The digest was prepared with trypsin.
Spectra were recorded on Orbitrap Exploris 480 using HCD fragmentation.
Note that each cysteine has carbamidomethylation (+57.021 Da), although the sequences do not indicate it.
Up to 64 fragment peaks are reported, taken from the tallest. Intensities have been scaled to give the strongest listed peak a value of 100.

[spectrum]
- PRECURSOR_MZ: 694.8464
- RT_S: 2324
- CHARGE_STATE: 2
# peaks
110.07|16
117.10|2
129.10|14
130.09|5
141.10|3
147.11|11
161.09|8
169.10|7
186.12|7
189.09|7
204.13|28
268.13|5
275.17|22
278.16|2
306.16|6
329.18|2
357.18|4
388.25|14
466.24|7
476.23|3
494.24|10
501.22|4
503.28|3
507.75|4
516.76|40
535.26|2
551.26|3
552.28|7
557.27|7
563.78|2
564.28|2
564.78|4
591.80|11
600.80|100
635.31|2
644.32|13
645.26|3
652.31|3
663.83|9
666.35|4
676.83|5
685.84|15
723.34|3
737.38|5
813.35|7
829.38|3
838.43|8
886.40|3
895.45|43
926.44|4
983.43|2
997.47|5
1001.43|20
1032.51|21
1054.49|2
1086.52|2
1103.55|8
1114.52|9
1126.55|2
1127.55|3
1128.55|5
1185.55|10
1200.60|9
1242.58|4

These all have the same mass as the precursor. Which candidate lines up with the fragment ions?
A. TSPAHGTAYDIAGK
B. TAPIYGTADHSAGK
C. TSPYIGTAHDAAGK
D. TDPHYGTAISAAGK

Candidate A. Matching b and y ions: 28 for A, 7 for B, 12 for C and 7 for D.

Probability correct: 99%
Marked peaks: 147.11 -> y1, 204.13 -> y2, 275.17 -> y3, 388.25 -> y4, 503.28 -> y5, 666.35 -> y6, 737.38 -> y7, 838.43 -> y8, 895.45 -> y9, 1032.51 -> y10, 516.76 -> y10^2, 1103.55 -> y11, 552.28 -> y11^2, 1200.60 -> y12, 600.80 -> y12^2, 644.32 -> y13^2, 189.09 -> b2, 357.18 -> b4, 494.24 -> b5, 551.26 -> b6, 652.31 -> b7, 723.34 -> b8, 886.40 -> b9, 1001.43 -> b10, 501.22 -> b10^2, 1114.52 -> b11, 1185.55 -> b12, 1242.58 -> b13, 129.10 -> y1-18, 130.09 -> y1-17, 186.12 -> y2-18, 507.75 -> y10-18^2, 1086.52 -> y11-17, 591.80 -> y12-18^2, 635.31 -> y13-18^2, 268.13 -> b3-18, 476.23 -> b5-18, 983.43 -> b10-18, 161.09 -> a2, 329.18 -> a4, 466.24 -> a5, 685.84 -> precursor-18^2, 141.10 -> PA-28 internal, 169.10 -> PA internal, 306.16 -> PAH internal, 535.26 -> PAHGTA internal, 110.07 -> immonium H